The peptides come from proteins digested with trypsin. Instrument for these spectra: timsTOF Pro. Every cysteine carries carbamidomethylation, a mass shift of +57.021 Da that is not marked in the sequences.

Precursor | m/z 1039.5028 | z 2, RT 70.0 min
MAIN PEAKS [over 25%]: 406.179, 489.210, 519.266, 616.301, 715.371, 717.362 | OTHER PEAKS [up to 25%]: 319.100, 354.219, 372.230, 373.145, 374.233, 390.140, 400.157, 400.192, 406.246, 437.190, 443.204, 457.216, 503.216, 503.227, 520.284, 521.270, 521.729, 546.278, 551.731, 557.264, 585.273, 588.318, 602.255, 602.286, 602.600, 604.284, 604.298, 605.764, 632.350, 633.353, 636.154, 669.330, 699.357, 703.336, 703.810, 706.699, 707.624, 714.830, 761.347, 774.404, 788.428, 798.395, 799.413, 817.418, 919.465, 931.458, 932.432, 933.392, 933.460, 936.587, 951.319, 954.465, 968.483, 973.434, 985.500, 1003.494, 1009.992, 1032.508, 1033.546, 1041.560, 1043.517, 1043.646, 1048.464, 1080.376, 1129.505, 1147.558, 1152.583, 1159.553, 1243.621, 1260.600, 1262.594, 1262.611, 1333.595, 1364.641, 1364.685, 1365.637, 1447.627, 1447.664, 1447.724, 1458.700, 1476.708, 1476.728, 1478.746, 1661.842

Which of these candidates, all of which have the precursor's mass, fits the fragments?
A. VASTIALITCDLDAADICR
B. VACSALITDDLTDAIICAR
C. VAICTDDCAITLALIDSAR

Choice B, VACSALITDDLTDAIICAR. How many b and y ions does each candidate match? 3 for A, 14 for B and 2 for C.

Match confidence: very high, 99%
Peak assignments:
mz,ion
390.140,ACSA internal
400.157,b4-H2O
406.179,y3
489.210,b5
519.266,y4
602.286,b6
632.350,y5
715.371,b7
798.395,b8-H2O
919.465,y8
931.458,b9
954.465,y17^2
1147.558,y10
1159.553,b11
1260.600,b12
1262.611,y11
1458.700,y13-H2O
1476.728,y13